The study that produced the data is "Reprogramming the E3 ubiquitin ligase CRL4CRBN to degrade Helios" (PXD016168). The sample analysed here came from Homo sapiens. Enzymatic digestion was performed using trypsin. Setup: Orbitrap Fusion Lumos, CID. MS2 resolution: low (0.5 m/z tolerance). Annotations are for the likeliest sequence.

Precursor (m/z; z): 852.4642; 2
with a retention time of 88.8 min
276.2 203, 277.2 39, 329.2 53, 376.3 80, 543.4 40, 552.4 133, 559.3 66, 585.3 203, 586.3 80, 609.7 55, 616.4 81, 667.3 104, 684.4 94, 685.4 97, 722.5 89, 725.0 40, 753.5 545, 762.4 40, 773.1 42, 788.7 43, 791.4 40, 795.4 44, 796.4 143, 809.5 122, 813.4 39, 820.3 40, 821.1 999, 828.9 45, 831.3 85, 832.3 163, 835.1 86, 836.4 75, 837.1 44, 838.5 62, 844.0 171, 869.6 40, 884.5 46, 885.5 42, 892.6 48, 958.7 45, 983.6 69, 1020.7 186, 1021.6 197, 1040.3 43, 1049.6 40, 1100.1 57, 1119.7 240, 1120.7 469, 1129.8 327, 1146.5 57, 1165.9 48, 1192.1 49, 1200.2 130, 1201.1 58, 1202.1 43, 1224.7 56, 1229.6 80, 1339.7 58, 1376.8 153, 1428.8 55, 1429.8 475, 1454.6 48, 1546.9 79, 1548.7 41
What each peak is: 276.2 -> y(2) | 329.2 -> b(1) | 585.3 -> y(5) | 586.3 -> y(5) isotope | 667.3 -> y(6)-NH3 | 684.4 -> y(6) | 795.4 -> y(7)-H2O | 796.4 -> y(7)-NH3 | 813.4 -> y(7) | 884.5 -> y(8) | 983.6 -> y(9) | 1020.7 -> b(8) | 1119.7 -> b(9) | 1428.8 -> b(12)
Possible peptides:
  [TMT6plex]-VFSTGVAEVPPDTR [0.99]
Calculated monoisotopic mass: 1702.9093 Da | Precursor mass error: +2.7 ppm | Explained intensity: 21% | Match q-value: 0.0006 | Protein's organism: Homo sapiens | Stretches of unproven order: F2-G5, P10-D12, T13-R14